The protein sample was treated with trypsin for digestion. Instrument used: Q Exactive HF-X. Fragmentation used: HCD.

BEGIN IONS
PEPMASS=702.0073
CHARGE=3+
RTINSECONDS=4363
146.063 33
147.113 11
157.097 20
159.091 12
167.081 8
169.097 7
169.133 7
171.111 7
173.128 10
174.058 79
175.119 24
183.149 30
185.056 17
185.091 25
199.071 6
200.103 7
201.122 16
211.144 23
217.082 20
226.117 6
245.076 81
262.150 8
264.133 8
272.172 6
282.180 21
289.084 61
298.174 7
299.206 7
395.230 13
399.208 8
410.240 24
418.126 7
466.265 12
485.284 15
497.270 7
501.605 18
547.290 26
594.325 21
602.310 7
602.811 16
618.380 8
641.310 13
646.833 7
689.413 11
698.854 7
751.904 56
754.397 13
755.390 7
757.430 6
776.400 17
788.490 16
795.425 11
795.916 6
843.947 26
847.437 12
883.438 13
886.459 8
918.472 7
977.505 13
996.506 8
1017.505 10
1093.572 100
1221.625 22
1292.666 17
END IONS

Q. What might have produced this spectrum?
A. (+42.01)-MDEPSPLAQPLELNQHSR
Assignment confidence: 99%

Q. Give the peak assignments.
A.
146.063: a1
157.097: internal PS-CO
167.081: internal PS-H2O
174.058: b1
175.119: y1
183.149: internal PL-CO
185.091: internal PS
200.103: internal AQ
211.144: internal PL
217.082: internal DE-CO
226.117: internal QP
245.076: internal DE
262.150: y2
282.180: internal PLA
289.084: b2
298.174: internal SPL
395.230: internal PSPL
399.208: y3
410.240: internal PLAQ
418.126: b3
466.265: internal PSPLA
547.290: y9++
594.325: internal PSPLAQ
602.310: y10-H2O++
602.811: y10-NH3++
641.310: y5
646.833: y11++
751.904: y13++
754.397: y6
795.425: y14++
843.947: y15++
883.438: y7
1093.572: y9
1221.625: y10
1292.666: y11

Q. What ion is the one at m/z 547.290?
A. m/z 547.290 = y9++; the last 9 residues (PLELNQHSR), charge 2+.

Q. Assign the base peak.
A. The annotation at m/z 1093.572 is y9, which stands for the last 9 residues (PLELNQHSR), charge 1+.

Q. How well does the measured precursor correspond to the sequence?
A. The calculated m/z equals 702.0091; accordingly, the error equals -2.6 ppm.

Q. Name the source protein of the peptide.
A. Acetyl-CoA carboxylase 1 (ACACA, Q13085), residues 1 to 18.